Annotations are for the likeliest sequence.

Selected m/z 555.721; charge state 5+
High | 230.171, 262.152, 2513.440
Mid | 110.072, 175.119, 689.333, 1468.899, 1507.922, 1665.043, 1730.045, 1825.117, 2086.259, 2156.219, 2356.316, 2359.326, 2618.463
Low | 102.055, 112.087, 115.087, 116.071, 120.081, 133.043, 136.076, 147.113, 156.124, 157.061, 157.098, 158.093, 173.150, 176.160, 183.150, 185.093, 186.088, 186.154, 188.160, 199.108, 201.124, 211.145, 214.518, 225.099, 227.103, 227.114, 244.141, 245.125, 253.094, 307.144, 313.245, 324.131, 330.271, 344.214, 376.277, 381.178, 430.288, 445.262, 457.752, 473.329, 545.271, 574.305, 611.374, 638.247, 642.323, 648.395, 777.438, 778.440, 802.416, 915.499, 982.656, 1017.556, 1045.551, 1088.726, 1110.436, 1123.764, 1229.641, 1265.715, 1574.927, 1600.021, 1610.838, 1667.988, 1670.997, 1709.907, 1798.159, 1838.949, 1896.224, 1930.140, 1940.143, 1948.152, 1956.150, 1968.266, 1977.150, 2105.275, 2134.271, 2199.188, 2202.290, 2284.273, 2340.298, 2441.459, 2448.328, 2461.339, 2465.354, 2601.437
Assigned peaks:
175.12 y1
262.15 y2
545.27 y5
642.32 y6
1730.05 y11
2086.26 y14
344.21 b1
445.26 b2
574.31 b3
689.33 b4
802.42 b5
1045.55 b7
2513.44 b16
158.09 y1-NH3
244.14 y2-H2O
245.13 y2-NH3
1956.15 y13-NH3
1017.56 a7
381.18 int(PPAD)
1088.73 int(PLYK(tmt)K(tmt))
102.06 imm. E
112.09 imm. R-NH3
136.08 imm. Y
230.17 tag ion
Leading candidate: (tmt)-NTEDLSRPLYK(tmt)K(tmt)PPADSR
Confidence: 99%
Modifications: a TMT 6/10/11-plex tag on the N-terminus, a TMT 6/10/11-plex tag on K11 and a TMT 6/10/11-plex tag on K12; Elemental formula: C114[13C]12H207N30[15N]3O36; Calculated mass: 2773.5695 Da; Matched intensity: 46%; Measured neutral mass: 2773.569 Da; Order not shown by the fragments: S6-R7, P8-K12, P14-D16

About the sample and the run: The sample was taken from Homo sapiens. Sample conditions: strain: iPSC line with NKX2-1 GFP and SFTPC tdTomato reporters; material: iPSC-derived alveolar epithelial type 2 cells; genotype: doxycycline-inducible KRAS G12D in AAVS1; extract: whole proteome; tmt mix: doxycycline vs vehicle. Cleaved with trypsin. The measurements were made on Q Exactive HF-X. Fragment peaks have been charge-reduced to 1+ wherever their charge could be determined.